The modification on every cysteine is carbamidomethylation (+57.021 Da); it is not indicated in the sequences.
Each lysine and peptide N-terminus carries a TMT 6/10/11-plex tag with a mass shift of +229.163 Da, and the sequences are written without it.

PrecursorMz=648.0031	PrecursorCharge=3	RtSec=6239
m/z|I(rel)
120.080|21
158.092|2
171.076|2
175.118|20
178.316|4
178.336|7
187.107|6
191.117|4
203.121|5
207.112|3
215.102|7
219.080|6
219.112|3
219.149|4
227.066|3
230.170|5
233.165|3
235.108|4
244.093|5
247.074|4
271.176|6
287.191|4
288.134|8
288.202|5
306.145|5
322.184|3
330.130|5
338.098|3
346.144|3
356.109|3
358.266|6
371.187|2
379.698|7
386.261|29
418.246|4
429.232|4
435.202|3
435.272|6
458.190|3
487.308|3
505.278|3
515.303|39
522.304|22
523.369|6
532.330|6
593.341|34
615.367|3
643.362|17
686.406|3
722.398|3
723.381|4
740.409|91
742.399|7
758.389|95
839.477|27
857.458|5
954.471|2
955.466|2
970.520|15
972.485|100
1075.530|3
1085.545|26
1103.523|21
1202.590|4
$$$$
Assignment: GVEQDVDMVFASFIR (99%)
Modifications: only the fixed ones; Monoisotopic mass: 1940.9869 Da; Backbone bonds with an ion: 14 of 14; Source protein: Pyruvate kinase PKM (PKM, P14618); Location: 232-246; Observed mass: 1940.987 Da; Cleavage: one end was not made by the enzyme; Residues the ladder does not order: none
Peaks accounted for:
  972.485 b7+
  758.389 b5+
  740.409 y6+
  515.303 b3+
  593.341 y5+
  386.261 b2+
  839.477 y7+
  1085.545 y9+
  522.304 y4+
  120.080 immonium F
  1103.523 b8+
  175.118 y1+
  643.362 b4+
  970.520 y8+
  288.134 int FAS-H2O
  215.102 int DV
  271.176 y2-NH3+
  435.272 y3+
  219.080 int DM-CO
  187.107 int DV-CO
  358.266 a2+
  857.458 b6+
  230.170 tag ion
  288.202 y2+
  330.130 int DVD
  244.093 int QD
  306.145 int FAS
  723.381 y6-NH3+
  287.191 b1+
  191.117 int FA-CO
  418.246 y3-NH3+
  247.074 int DM
  235.108 int SF
  1202.590 b9+
  346.144 int VDM
  487.308 a3+
  722.398 y6-H2O+
  219.112 int FA
  505.278 y4-NH3+
  615.367 a4+
  1075.530 a8+
  207.112 int SF-CO
  458.190 int QDVD
  158.092 y1-NH3+
  955.466 b7-NH3+
  954.471 b7-H2O+

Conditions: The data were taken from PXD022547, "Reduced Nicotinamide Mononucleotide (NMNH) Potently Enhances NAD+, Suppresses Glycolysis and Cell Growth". This sample is of Homo sapiens origin. Sample details: material: cultured cells. Proteolysis was carried out with trypsin. Data were collected with HCD fragmentation on Orbitrap Fusion Lumos.